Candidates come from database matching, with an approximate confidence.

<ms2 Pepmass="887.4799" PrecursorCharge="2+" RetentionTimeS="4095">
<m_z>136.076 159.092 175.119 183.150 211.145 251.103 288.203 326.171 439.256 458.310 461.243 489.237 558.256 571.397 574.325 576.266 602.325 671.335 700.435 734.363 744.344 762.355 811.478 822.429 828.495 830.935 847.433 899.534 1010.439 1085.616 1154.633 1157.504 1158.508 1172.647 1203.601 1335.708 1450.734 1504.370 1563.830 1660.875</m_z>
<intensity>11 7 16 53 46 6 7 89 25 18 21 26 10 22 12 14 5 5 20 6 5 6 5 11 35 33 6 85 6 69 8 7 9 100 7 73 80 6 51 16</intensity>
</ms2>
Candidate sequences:
* IPLDYSWAQELGLIR - near certain, 99%
Precursor error: -0.5 ppm | Share of listed intensity explained: 91% | Bonds covered: 13 of 14 | Protein: Large ribosomal subunit protein uL30m (FUG_LOCUS356002, A0A2H3FLR4) | Observed mass: 1772.945 Da
Peak assignments:
- Imm-Y, 136.076
- Imm-W, 159.092
- y(1), 175.119
- a(2), 183.150
- b(2), 211.145
- YS internal, 251.103
- y(2), 288.203
- PLD internal, 326.171
- b(4), 439.256
- y(4), 458.310
- PLDY internal, 489.237
- y(5), 571.397
- a(5), 574.325
- PLDYS internal, 576.266
- b(5), 602.325
- b(6)-H2O, 671.335
- y(6), 700.435
- y(14)-NH3++, 822.429
- y(7), 828.495
- y(14)++, 830.935
- y(8), 899.534
- y(9), 1085.616
- y(10)-H2O, 1154.633
- y(10), 1172.647
- y(11), 1335.708
- y(12), 1450.734
- y(13), 1563.830
- y(14), 1660.875

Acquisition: This sample is of Fusarium graminearum origin. Recorded for this sample: extract: stress granule-enriched fraction. Proteins were cut into peptides with trypsin. The data come from Q Exactive.